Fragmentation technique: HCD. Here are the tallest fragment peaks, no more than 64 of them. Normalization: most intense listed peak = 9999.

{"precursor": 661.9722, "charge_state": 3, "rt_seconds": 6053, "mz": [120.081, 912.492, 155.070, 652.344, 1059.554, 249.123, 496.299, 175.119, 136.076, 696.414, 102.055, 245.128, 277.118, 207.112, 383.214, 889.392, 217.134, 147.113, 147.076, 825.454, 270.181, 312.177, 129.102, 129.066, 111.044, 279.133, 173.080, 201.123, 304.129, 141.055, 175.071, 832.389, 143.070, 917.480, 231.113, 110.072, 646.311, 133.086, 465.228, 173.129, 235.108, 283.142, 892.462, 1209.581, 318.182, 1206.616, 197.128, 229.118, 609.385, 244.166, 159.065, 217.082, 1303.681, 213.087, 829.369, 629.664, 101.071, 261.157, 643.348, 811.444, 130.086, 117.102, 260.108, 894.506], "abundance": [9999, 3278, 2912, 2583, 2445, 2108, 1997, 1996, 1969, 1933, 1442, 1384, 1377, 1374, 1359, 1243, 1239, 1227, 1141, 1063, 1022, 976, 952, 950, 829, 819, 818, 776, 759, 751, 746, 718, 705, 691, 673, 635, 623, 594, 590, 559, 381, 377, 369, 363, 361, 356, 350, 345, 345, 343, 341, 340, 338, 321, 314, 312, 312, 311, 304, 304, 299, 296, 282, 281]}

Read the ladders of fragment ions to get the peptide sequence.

The precursor at m/z 661.9722, charge 3+, has a neutral mass of 1982.895 Da.

y series, reading in from the C-terminus, initial value water plus a proton (19.018):
y1 175.119: +156.101 = R
y2 312.177: +137.058 = H
y3 383.214: +71.037 = A
y4 496.299: +113.085 = L/I
y5 609.385: +113.086 = L/I
y6 696.414: +87.029 = S
y7 825.454: +129.040 = E
y8 912.492: +87.038 = S
y9 1059.554: +147.062 = F
y10 1206.616: +147.062 = F
y11 1303.681: +97.065 = P
Remaining mass between the last y ion and MH+: 680.22 = an unread stretch

These steps get as far as (680.22 Da)PFFSESLLAHR, leaving the gaps open. Mass does not tell L from I, so L stands for either.

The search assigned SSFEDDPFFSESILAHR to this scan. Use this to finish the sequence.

680.22: SSFEDD, 680.229 by calculation
Calculated mass 1982.901 Da; observed 1982.895 Da.

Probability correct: 0.99
What each peak is: 175.119 y1, 312.177 y2, 383.214 y3, 496.299 y4, 609.385 y5, 696.414 y6, 825.454 y7, 912.492 y8, 1059.554 y9, 1206.616 y10, 1303.681 y11, 652.344 y11^2, 175.071 b2, 304.129 b3-H2O, 147.076 a2, 173.129 SI-CO internal, 201.123 SI internal, 207.112 SF-CO internal, 213.087 DP internal, 217.082 SE internal, 217.134 PF-CO internal, 235.108 SF internal, 245.128 PF internal, 249.123 FE-CO internal, 277.118 FE internal, 102.055 immonium E, 110.072 immonium H, 120.081 immonium F